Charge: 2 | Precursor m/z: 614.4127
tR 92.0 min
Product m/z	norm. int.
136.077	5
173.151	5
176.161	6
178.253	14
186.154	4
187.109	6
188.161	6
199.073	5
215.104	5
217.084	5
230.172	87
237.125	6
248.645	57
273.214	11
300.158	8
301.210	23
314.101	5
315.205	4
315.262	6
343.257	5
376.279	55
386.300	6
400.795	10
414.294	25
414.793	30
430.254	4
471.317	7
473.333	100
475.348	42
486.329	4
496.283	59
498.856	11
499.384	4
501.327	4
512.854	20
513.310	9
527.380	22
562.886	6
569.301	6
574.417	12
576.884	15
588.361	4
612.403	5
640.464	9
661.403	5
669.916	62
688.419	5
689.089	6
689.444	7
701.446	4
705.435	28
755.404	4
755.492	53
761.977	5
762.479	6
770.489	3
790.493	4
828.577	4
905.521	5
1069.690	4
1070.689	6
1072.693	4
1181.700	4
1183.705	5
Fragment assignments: y2+ (473.333), tag ion (230.172), y1+ (376.279), b5+ (755.492), b2+ (414.294), b1+ (301.210), b3+ (527.380), a1+ (273.214), b4+ (640.464), a2+ (386.300), y4+ (701.446), y3+ (588.361), a3+ (499.384)
Leading candidate: [+229.1629]-ALLLDPK[+229.1629] 0.99
Mods: a TMT 6/10/11-plex tag on the N-terminus and a TMT 6/10/11-plex tag on K7
Molecular formula: C52[13C]8H104N10[15N]2O14
Precursor mass error: +8.5 ppm
Explained intensity: 42%
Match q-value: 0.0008
From protein: ABC transporter related (Dhaf_2849, B8FXF3)
Protein positions: 497-503
Organism: Desulfitobacterium hafniense
Stretches of unproven order: none

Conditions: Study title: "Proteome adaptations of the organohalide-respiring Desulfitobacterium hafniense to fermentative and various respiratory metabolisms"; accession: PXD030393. Sample: Desulfitobacterium hafniense DCB-2. Conditions of this sample: strain: DCB-2; material: cells; extract: OFF-Gel peptide fraction; fraction: 06. Protein digestion was performed with trypsin. Acquisition: HCD on Orbitrap Fusion Lumos.